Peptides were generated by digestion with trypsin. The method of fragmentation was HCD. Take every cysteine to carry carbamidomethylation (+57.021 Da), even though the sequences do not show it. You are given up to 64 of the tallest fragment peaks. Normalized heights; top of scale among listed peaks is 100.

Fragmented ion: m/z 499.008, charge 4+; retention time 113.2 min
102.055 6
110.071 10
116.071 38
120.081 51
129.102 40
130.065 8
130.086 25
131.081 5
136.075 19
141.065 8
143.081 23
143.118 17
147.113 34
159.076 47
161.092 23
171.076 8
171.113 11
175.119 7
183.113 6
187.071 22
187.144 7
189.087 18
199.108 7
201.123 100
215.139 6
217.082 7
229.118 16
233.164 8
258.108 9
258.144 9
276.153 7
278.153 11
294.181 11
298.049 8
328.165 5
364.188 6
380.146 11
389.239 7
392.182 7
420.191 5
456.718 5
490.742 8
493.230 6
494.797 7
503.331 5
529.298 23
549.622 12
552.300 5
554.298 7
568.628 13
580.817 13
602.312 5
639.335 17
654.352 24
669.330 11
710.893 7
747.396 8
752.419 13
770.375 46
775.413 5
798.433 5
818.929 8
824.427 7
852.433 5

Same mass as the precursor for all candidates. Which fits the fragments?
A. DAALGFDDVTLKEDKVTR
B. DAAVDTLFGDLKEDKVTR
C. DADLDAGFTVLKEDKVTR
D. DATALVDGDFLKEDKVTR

Choice B (DAAVDTLFGDLKEDKVTR). Matched b and y ions by option: 6 for A, 11 for B, 5 for C and 6 for D.

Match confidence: strong
Fragment assignments:
imm F	120.081
a2	159.076
y11(2+)	654.352
b2	187.071
y13-H2O(2+)	752.419
y10(2+)	580.817
b3	258.108
y14(2+)	818.929
y6	747.396
y12(2+)	710.893
y8(2+)	494.797
y1	175.119
imm E	102.055
y4	503.331
y9(2+)	552.300